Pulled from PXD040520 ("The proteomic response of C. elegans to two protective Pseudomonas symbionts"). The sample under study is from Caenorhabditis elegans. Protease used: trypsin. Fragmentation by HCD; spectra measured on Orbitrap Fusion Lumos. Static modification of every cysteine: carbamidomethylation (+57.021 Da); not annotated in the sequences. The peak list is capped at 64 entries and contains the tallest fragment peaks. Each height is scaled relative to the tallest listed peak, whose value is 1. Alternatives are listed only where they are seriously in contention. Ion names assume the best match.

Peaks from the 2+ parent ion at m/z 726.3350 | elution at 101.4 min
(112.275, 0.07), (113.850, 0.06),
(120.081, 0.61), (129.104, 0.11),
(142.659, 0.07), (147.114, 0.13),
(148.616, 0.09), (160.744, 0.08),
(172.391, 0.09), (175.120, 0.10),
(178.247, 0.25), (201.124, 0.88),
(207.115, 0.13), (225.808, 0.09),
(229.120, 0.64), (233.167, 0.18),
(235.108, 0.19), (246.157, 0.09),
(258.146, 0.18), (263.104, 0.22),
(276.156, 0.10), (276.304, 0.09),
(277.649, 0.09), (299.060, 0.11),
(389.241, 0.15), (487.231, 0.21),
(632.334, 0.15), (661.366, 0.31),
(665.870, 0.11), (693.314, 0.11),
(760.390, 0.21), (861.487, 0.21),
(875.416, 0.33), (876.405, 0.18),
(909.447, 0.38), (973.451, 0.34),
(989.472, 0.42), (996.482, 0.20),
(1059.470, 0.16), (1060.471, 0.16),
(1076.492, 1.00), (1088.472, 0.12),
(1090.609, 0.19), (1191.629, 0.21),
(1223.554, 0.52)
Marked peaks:
| m/z | ion |
|---|---|
| 120.081 | F immonium |
| 129.104 | y1-H2O |
| 147.114 | y1 |
| 201.124 | a2 |
| 207.115 | int. FS-CO |
| 229.120 | b2 |
| 235.108 | int. FS |
| 258.146 | y2-H2O |
| 276.156 | y2 |
| 389.241 | y3 |
| 632.334 | y5 |
| 760.390 | y6 |
| 875.416 | y7 |
| 989.472 | y8 |
| 1059.470 | y9-NH3 |
| 1060.471 | y9-NH3 iso1 |
| 1076.492 | y9 |
| 1223.554 | y10 |
Possible identities: {"DLFSNDQNELEK": "high, 99%"}
Calculated mass: 1450.6576 Da; Precursor error: -1.5 ppm; Precursor neutral mass: 1450.655 Da